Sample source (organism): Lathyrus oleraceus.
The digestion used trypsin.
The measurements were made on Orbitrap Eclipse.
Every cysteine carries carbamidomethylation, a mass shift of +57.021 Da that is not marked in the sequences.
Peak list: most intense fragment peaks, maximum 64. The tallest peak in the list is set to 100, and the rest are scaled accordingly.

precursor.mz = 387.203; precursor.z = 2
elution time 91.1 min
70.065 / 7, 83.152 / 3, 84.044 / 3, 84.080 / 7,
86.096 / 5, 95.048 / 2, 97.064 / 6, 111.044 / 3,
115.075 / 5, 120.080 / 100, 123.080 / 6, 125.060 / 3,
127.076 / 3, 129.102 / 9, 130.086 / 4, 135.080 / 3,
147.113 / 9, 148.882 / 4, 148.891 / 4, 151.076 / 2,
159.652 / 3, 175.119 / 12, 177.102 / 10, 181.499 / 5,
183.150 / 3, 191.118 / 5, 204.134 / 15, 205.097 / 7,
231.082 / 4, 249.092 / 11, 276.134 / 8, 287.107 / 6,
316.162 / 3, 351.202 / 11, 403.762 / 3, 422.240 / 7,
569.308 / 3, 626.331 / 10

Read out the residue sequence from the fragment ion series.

Precursor: m/z 387.203; charge: 2+; neutral mass: 772.391 Da.

Here is the y series, read from the C-terminus and starting from water plus a proton (19.018):
y1 147.113: +128.095 = K
y2 204.134: +57.021 = G
y3 351.202: +147.068 = F
y4 422.240: +71.038 = A
y5 569.308: +147.068 = F
y6 626.331: +57.023 = G
End of the y ladder to MH+: 147.07 = F

The peptide in the match is FGFAFGK, at 772.391 Da by calculation.

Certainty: secure
Interpreted peaks:
84.080	imm. K-NH3
120.080	imm. F
129.102	y1-H2O
130.086	y1-NH3
147.113	y1
177.102	a2
204.134	y2
205.097	b2
276.134	GFA internal
351.202	y3
422.240	y4
569.308	y5
626.331	y6